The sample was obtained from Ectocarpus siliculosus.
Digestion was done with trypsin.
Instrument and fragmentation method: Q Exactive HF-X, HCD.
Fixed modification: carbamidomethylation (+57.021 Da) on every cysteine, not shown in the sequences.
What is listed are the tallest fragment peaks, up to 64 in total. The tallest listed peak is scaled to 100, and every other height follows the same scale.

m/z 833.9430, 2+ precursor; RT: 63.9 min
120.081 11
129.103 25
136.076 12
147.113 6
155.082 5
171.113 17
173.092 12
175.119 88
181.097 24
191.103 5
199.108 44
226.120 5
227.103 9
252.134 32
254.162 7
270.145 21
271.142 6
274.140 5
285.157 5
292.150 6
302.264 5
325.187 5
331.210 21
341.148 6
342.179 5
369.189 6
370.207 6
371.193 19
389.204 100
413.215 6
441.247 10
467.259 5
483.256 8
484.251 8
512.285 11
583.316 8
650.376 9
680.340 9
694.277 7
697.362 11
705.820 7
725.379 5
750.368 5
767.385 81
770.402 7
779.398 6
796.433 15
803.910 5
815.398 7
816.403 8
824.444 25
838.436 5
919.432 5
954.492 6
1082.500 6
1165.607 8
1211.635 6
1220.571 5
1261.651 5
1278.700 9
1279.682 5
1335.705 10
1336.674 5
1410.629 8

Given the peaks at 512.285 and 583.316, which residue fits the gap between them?
Subtraction gives 71.031, which matches the residue mass of alanine (A) (71.037).

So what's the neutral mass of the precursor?
Mass (neutral) 1665.871 Da, computed as (m/z − 1.00728) × 2.

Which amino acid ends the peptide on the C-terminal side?
T = threonine.

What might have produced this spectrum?
* VGAAAAAANVTGPGGIPTAT - almost certain

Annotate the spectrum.
a2 (129.103), y2-18 (173.092), y2 (191.103), internal PTA-18 (252.134), internal PTA (270.145), internal GAAA (271.142), y3-18 (274.140), internal ANV (285.157), y3 (292.150), internal PGGI (325.187), b5 (370.207), y4-18 (371.193), y4 (389.204), b6 (441.247), b7 (512.285), b8 (583.316), b9-17 (680.340), b9 (697.362), y9 (770.402), b10-17 (779.398), b10 (796.433), b12 (954.492), b15 (1165.607), b16-17 (1261.651), b16 (1278.700), y15-18 (1279.682)

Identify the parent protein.
Store-operated calcium entry-associated regulatory factor (Esi_0025_0068, D7FTF2), residues 162 to 181.

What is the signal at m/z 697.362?
Assignment for m/z 697.362: b9, i.e. the first 9 residues (VGAAAAAAN), charge 1+.

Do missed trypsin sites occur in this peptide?
The peptide contains none.

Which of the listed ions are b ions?
b5, b6, b7, b8, b9, b10, b12, b15 and b16.